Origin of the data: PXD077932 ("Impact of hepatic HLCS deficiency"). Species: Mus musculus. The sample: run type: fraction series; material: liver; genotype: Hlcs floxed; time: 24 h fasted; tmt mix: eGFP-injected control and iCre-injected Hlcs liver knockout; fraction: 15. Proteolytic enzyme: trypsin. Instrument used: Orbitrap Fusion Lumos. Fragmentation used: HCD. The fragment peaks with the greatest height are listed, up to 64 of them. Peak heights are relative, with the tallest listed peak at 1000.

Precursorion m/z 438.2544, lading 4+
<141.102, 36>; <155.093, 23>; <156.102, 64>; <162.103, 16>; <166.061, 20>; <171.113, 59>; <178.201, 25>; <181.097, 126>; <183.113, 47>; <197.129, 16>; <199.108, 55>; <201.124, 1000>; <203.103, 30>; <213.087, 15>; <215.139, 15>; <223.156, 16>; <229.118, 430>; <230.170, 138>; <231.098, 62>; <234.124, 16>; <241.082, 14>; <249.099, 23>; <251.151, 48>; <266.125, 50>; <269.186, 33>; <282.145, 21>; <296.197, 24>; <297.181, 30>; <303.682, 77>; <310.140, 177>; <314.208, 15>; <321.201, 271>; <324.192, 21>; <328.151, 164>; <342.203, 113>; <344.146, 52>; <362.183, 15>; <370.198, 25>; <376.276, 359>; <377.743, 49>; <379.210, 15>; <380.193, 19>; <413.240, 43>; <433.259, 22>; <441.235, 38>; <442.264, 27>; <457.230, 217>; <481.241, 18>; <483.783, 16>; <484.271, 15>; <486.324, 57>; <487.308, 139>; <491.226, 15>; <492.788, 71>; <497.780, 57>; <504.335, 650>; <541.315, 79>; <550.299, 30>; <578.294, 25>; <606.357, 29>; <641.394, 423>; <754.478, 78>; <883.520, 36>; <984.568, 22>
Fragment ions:
- y1 +K[TMT6plex], 376.28
- y2 +Q, 504.34
- y3 +H, 641.39
- y3++, 321.20
- y4 +I, 754.48
- y4++, 377.74
- y5 +E, 883.52
- y5++, 442.26
- y6 +T, 984.57
- y6++, 492.79
- y7++ +P, 541.32
- b2 +DI, 229.12
- b3 +L, 342.20
- b4 +D, 457.23
- y2-H2O, 486.32
- y2-NH3, 487.31
- y5-H2O++, 433.26
- y6-H2O++, 483.78
- y6-NH3++, 484.27
- b3-H2O, 324.19
- a2, 201.12
- a3, 314.21
- internal PT-CO, 171.11
- internal PT-H2O, 181.10
- internal VP, 197.13
- internal PT, 199.11
- internal TE-CO, 203.10
- internal TE-H2O, 213.09
- internal IH-CO, 223.16
- internal TE, 231.10
- internal IH, 251.15
- internal HQ, 266.13
- internal PTE-H2O, 310.14
- internal PTE, 328.15
- internal EIH-H2O, 362.18
- internal IHQ, 379.21
- internal EIH, 380.19
- internal PTEI, 441.24
- internal TEIH, 481.24
- internal PTEIH, 578.29
- intact tag, 230.17
Best hit: DILDIVPTEIHQK[TMT6plex] - 0.99
Calculated mass: 1748.9875 Da
Explained intensity: 88%
Backbone bonds with an ion: 10 of 12
Observed mass: 1748.988 Da
Residues whose order the peaks leave open: D1-I2, I5-V6